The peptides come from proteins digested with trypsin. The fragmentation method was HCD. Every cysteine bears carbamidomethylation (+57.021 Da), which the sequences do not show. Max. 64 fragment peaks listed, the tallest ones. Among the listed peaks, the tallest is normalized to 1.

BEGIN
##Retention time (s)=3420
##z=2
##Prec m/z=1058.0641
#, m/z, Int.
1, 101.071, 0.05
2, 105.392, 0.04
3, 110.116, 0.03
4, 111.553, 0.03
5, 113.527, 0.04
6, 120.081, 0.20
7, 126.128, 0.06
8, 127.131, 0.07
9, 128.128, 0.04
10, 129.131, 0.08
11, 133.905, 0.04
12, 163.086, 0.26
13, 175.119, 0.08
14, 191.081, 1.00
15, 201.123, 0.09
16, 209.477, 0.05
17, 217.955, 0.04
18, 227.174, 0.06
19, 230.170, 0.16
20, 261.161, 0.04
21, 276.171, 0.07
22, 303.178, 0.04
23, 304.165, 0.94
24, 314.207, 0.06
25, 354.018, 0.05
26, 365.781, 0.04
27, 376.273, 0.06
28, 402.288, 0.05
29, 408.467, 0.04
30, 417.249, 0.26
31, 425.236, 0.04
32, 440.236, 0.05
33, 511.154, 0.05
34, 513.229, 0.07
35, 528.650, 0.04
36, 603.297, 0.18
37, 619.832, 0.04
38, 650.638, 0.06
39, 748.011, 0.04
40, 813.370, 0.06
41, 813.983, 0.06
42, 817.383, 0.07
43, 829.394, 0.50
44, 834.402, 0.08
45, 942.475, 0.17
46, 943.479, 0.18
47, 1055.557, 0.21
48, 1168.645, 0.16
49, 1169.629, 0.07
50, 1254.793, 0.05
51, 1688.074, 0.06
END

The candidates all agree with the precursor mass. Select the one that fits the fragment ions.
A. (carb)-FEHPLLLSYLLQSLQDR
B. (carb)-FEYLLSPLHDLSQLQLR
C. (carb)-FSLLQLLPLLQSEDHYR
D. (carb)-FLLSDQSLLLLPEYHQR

The answer is (carb)-FLLSDQSLLLLPEYHQR, option D.

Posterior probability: 0.99
Marked peaks: 191.081 = b1 | 304.165 = b2 | 829.394 = y6 | 417.249 = b3 | 163.086 = a1 | 1055.557 = y8 | 120.081 = immonium F | 943.479 = y7 13C | 603.297 = y4 | 942.475 = y7 | 1168.645 = y9 | 201.123 = internal LS | 175.119 = y1 | 834.402 = b7 | 276.171 = a2 | 227.174 = internal LL | 314.207 = internal LLS | 440.236 = y3 | 101.071 = immonium Q | 303.178 = y2